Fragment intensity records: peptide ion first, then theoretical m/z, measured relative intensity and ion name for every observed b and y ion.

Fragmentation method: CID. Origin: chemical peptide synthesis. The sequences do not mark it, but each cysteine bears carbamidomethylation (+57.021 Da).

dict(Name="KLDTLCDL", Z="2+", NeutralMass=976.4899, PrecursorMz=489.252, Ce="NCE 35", masses=[229.634, 242.186, 247.129, 286.176, 357.213, 366.191, 407.159, 423.705, 458.261, 520.244, 571.345, 621.291, 731.376, 736.318, 846.403], heights=[0.19, 0.16, 0.67, 0.16, 0.38, 0.10, 0.89, 0.40, 0.35, 0.14, 0.86, 0.17, 1.00, 0.17, 0.83], label=["b4^2", "b2", "y2", "b5^2", "b3", "b6^2", "y3", "b7^2", "b4", "y4", "b5", "y5", "b6", "y6", "b7"])

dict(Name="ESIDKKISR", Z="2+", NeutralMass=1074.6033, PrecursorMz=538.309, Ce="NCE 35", masses=[175.119, 262.151, 316.216, 373.730, 375.235, 430.272, 445.193, 473.788, 503.330, 631.425, 746.452, 901.499], heights=[0.43, 0.29, 0.43, 0.29, 0.43, 0.29, 0.29, 0.86, 0.86, 1.00, 0.29, 0.29], label=["y1", "y2", "y5^2", "y6^2", "y3", "y7^2", "b4", "y8^2", "y4", "y5", "y6", "b8"])

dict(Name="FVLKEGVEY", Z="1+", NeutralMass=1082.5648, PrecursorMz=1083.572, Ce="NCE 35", masses=[360.228, 410.192, 488.323, 596.256, 617.366, 674.387, 724.351, 773.456, 837.435, 902.498, 936.504], heights=[0.11, 0.01, 0.17, 0.04, 0.62, 0.25, 0.54, 1.00, 0.31, 0.65, 0.02], label=["b3", "y3", "b4", "y5", "b5", "b6", "y6", "b7", "y7", "b8", "y8"])

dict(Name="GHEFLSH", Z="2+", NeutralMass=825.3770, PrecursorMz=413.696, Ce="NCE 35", masses=[156.077, 195.088, 236.103, 243.109, 316.656, 324.130, 336.161, 356.193, 385.185, 503.261, 584.283, 632.304, 671.315], heights=[0.10, 0.12, 0.03, 0.07, 0.05, 0.09, 1.00, 0.09, 0.34, 0.11, 0.08, 0.14, 0.06], label=["y1", "b2", "b4^2", "y2", "y5^2", "b3", "b6^2", "y3", "y6^2", "y4", "b5", "y5", "b6"])

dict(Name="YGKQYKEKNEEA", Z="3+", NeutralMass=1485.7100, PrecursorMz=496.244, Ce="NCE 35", masses=[175.097, 221.092, 349.187, 384.706, 424.211, 449.227, 462.183, 477.246, 505.743, 513.274, 569.772, 570.296, 590.278, 633.820, 634.817, 640.309, 662.331, 699.338, 719.321, 768.404, 847.416], heights=[0.03, 0.04, 0.03, 0.20, 0.08, 0.45, 0.04, 0.12, 0.01, 0.08, 0.09, 0.14, 0.09, 0.28, 0.43, 0.18, 0.72, 1.00, 0.19, 0.04, 0.01], label=["b3^2", "b2", "b3", "b6^2", "y7^2", "b7^2", "y4", "b4", "y8^2", "b8^2", "y9^2", "b9^2", "y5", "y10^2", "b10^2", "b5", "y11^2", "b11^2", "y6", "b6", "y7"])

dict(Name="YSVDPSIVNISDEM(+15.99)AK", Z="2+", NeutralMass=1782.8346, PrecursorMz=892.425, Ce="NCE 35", masses=[365.185, 465.198, 494.228, 562.251, 609.255, 611.803, 649.283, 660.329, 696.287, 717.843, 762.367, 767.377, 809.371, 810.893, 861.435, 923.414, 975.478, 1022.482, 1088.562, 1135.566, 1175.594, 1222.598, 1290.621, 1319.651, 1419.664, 1434.678, 1533.746, 1637.736], heights=[0.02, 0.25, 0.09, 0.02, 0.08, 0.02, 0.08, 0.49, 0.40, 0.15, 0.29, 0.07, 0.12, 0.06, 0.33, 0.46, 0.04, 0.67, 0.15, 0.09, 0.03, 0.09, 0.08, 1.00, 0.01, 0.20, 0.02, 0.03], label=["y3", "b4", "y4", "b5", "y5", "y11^2", "b6", "y12^2", "y6", "y13^2", "b7", "y14^2", "y7", "y15^2", "b8", "y8", "b9", "y9", "b10", "y10", "b11", "y11", "b12", "y12", "b13", "y13", "y14", "b15"])

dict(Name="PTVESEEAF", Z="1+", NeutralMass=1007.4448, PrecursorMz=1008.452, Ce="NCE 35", masses=[427.219, 514.251, 582.241, 643.293, 711.283, 772.336, 810.352, 843.373], heights=[0.16, 0.06, 0.02, 0.16, 0.03, 0.43, 0.04, 1.00], label=["b4", "b5", "y5", "b6", "y6", "b7", "y7", "b8"])

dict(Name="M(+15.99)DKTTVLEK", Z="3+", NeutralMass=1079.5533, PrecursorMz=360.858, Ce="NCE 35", masses=[147.113, 195.123, 244.658, 246.610, 276.155, 295.181, 297.134, 345.705, 346.668, 389.239, 391.165, 403.210, 409.753, 467.266, 488.308, 492.212, 589.356, 593.260, 692.328], heights=[0.31, 0.15, 0.19, 0.04, 0.15, 0.08, 0.42, 0.12, 0.69, 1.00, 0.08, 0.04, 0.12, 0.15, 0.27, 0.08, 0.04, 0.19, 0.08], label=["y1", "y3^2", "y4^2", "b4^2", "y2", "y5^2", "b5^2", "y6^2", "b6^2", "y3", "b3", "b7^2", "y7^2", "y8^2", "y4", "b4", "y5", "b5", "b6"])